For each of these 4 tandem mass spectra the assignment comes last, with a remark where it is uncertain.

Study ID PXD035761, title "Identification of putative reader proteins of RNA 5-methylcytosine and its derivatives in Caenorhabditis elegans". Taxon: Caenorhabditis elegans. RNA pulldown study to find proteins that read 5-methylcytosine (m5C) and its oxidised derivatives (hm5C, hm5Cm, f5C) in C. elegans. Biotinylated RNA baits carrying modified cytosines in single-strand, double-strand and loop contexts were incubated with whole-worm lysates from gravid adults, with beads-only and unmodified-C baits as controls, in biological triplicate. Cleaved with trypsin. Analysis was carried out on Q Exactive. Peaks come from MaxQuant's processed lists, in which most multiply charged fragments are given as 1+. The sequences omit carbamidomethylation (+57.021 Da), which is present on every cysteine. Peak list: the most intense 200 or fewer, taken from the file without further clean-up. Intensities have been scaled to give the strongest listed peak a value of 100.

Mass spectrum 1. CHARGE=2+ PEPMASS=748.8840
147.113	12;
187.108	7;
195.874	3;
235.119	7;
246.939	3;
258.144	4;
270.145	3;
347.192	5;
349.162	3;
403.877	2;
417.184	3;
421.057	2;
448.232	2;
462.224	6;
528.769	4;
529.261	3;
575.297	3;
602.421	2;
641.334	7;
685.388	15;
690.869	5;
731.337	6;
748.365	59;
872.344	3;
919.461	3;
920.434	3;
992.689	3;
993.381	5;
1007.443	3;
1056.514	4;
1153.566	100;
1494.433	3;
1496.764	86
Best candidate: DVKPHNVMIDAEK as its M+1 isotope (confident)
Taxon: Caenorhabditis elegans
Stretches of unproven order: N6-M8, A11-E12
Peak assignments:
147.113  y1
187.108  a2
235.119  int. PH
258.144  y2-H2O
347.192  y3
349.162  int. PHN
448.232  int. PHNV
462.224  y4
528.769  y9 2+
575.297  y5
641.334  y11 2+
690.869  y12 2+
919.461  y8
1056.514  y9
1153.566  y10

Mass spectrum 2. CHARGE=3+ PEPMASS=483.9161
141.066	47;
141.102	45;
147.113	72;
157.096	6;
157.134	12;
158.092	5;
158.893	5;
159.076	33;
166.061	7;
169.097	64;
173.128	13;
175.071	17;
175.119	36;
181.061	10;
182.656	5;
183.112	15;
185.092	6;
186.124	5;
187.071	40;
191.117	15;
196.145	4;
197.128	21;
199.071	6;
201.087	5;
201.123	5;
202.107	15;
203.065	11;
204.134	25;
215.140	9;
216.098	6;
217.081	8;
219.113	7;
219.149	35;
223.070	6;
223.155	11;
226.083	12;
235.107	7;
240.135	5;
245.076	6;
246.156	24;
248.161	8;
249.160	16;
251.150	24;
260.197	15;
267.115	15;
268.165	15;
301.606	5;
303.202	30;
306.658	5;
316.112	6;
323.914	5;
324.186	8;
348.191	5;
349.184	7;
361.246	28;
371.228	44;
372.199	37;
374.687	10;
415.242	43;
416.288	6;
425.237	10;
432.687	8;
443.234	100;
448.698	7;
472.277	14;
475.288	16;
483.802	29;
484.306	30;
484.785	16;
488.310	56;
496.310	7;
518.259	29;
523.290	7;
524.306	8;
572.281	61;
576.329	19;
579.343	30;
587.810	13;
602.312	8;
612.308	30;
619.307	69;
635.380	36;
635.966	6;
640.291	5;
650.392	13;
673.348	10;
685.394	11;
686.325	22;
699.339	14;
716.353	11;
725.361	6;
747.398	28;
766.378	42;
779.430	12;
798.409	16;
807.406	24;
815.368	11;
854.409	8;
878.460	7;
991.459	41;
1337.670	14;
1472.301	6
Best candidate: RTNAENEFVT(fo)IK (leaning)
Peak assignments:
147.113  y1
260.197  y2
371.228  y3-H2O
372.199  b3
415.242  a4
443.234  b4
488.310  y4
572.281  b5
635.380  y5
686.325  b6
747.398  y6-NH3
815.368  b7
878.460  y7

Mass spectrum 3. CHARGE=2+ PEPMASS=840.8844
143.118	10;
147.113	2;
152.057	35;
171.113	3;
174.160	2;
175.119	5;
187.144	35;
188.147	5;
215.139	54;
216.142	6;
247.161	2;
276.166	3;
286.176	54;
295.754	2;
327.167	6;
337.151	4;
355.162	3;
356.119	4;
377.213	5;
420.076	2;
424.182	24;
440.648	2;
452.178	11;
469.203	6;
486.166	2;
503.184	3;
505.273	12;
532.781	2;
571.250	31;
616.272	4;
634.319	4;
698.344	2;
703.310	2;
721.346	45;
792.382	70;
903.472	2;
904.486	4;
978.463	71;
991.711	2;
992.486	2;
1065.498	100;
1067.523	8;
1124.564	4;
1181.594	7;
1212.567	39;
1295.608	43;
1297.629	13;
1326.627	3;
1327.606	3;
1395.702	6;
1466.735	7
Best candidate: LD(-h2o)SGNFSWASEQTTR (leaning); else LDS(-h2o)GNFSWASEQTTR (doubtful)
The doubt is over which residue is modified.
Taxon: Caenorhabditis elegans
Peak assignments under the best match:
175.119  y1
276.166  y2
327.167  a4
337.151  b4-H2O
355.162  b4
356.119  int. D(-h2o)SGN
377.213  y3
452.178  b5-NH3
469.203  b5
505.273  y4
616.272  b6
634.319  y5
703.310  b7
721.346  y6
792.382  y7
978.463  y8
1065.498  y9
1212.567  y10

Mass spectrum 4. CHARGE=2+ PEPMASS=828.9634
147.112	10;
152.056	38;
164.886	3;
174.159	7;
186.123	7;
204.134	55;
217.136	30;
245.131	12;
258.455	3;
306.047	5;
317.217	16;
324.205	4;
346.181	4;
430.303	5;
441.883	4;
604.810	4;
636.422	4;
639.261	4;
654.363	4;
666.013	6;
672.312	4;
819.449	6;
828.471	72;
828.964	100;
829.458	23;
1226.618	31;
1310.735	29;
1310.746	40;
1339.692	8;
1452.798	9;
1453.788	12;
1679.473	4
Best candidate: MLTPLGREQAELLGK as its M+1 isotope (fairly confident)
Taxon: Caenorhabditis elegans
Stretches of unproven order: M1-L2, P4-E11
Peak assignments:
147.112  y1
186.123  y2-H2O
204.134  y2
217.136  a2
245.131  b2
317.217  y3
346.181  b3
430.303  y4
604.810  b11-H2O 2+
819.449  p-H2O 2+
1226.618  b11
1310.746  y12
1339.692  b12
1452.798  b13